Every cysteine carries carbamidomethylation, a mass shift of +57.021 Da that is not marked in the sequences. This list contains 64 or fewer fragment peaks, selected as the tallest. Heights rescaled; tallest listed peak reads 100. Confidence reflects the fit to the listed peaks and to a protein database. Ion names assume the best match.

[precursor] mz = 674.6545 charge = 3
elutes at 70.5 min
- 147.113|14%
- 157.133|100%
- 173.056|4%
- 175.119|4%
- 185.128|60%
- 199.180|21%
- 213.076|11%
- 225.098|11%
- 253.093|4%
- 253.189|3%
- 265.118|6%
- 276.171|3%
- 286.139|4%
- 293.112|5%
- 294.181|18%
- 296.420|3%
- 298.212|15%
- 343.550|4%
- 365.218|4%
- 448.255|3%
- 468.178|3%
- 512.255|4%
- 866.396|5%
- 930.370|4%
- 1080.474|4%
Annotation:
147.113	y1
294.181	y2
365.218	y3
512.255	y4
185.128	b2
298.212	b3
276.171	y2-H2O
448.255	y4-CH4SO
157.133	a2
173.056	int(DG)
225.098	int(SH)
253.093	int(HD)
286.139	int(LDG)
Plausible peptides:
1) AILLDGASHDVDSSEM[Oxidation]AFK	90%
Modifications: oxidation on M16; Chemical formula: C86H136N22O32S; Cleavages seen: 6 of 18; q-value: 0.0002; Precursor neutral mass: 2020.942 Da; Residues the ladder does not order: A1-I2, L4-E15

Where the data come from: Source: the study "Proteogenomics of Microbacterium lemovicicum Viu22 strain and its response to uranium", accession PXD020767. The sample originates from Microbacterium sp. LEw-1055. Sample conditions: strain: Viu22. The proteins underwent trypsin digestion. Source instrument: Q Exactive HF.